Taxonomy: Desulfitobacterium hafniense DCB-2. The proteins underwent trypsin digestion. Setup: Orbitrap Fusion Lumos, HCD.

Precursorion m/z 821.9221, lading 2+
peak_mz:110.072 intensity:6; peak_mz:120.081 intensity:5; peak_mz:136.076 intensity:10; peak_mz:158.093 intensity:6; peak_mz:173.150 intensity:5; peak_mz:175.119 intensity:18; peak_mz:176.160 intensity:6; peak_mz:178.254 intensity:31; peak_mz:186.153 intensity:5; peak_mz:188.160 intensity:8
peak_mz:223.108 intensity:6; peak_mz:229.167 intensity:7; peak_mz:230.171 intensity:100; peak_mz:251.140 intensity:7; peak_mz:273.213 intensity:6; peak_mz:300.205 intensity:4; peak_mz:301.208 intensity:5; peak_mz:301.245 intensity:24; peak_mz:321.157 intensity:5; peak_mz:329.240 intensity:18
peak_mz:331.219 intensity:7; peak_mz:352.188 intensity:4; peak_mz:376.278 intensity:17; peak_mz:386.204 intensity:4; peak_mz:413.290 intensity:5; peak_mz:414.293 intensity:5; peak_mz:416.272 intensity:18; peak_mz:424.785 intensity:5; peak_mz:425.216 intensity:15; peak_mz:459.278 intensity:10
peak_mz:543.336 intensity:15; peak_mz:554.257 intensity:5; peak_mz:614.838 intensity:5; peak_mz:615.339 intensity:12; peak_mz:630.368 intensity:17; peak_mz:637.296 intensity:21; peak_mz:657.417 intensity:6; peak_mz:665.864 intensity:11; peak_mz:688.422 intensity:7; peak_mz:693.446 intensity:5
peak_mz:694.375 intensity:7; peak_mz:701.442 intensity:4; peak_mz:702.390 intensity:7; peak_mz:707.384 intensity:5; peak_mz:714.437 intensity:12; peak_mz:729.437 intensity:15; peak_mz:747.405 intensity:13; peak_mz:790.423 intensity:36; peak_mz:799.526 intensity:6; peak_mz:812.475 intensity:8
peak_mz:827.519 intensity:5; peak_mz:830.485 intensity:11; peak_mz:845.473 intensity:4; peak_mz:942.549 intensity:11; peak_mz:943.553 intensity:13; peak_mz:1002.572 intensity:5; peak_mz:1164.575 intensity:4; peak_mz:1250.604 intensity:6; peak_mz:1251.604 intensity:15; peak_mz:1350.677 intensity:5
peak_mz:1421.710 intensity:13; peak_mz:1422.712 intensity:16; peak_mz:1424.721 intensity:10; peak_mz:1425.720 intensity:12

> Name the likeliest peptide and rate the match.
[TMT6plex]-VSLQGLDM[Oxidation]ESYR
ID confidence: 99%

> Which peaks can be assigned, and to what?
ion	m/z
y(1)	175.12
y(3)	425.22
y(4)	554.26
b(1)	329.24
b(2)	416.27
b(4)	657.42
b(5)	714.44
b(6)	827.52
b(7)	942.55
y(1)-NH3	158.09
y(2)-NH3	321.16
y(5)-CH4SO	637.30
y(11)-CH4SO	1250.60
a(1)	301.25
a(6)	799.53
int(SLQG)	386.20
imm(Y)	136.08
intact tag	230.17
b(7) isotope	943.55

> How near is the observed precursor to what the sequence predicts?
Theoretical m/z 821.9190; mass error +3.7 ppm.

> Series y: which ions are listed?
y1, y3 and y4.